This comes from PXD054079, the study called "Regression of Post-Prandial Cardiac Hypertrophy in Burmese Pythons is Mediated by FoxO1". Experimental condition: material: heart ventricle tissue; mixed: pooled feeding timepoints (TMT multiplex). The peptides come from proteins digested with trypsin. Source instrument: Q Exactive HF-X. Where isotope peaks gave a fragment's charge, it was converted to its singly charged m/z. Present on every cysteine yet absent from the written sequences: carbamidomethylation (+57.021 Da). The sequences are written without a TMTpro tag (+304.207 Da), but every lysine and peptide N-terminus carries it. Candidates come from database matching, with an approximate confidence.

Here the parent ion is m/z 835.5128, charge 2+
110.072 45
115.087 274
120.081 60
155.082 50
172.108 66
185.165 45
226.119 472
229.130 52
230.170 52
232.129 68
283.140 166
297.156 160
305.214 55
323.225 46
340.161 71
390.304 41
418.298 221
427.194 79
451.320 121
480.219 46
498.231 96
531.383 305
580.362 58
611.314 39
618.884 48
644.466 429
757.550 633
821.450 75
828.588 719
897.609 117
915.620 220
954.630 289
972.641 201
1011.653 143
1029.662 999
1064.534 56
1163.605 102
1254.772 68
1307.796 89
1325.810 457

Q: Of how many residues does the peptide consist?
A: It contains 14 residues.

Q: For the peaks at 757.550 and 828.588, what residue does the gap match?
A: The step is 71.038; alanine (A) has residue mass 71.037 and matches it.

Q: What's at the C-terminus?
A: That is asparagine (N).

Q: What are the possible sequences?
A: {"LIILASGGPQALVN": "almost certain, 99%"}

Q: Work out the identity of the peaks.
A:
- internal-GP, 155.082
- internal-PQ, 226.119
- y2, 232.129
- internal-GPQ, 283.140
- internal-PQA, 297.156
- whole tag, 305.214
- internal-GGPQ, 340.161
- a1, 390.304
- b1, 418.298
- b2, 531.383
- b3, 644.466
- b4, 757.550
- b5, 828.588
- b6-18, 897.609
- b6, 915.620
- b7-18, 954.630
- b7, 972.641
- b8-18, 1011.653
- b8, 1029.662
- b10, 1254.772
- b11-18, 1307.796
- b11, 1325.810

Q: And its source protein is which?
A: Catenin beta-1 (CTNNB1, A0A9F2Q4H9), residues 313 to 326.

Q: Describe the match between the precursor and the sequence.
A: From the calculated m/z, 835.5122, an error of +0.7 ppm follows.

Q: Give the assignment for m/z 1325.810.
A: m/z 1325.810 is b11: the first 11 residues (LIILASGGPQA), charge 1+.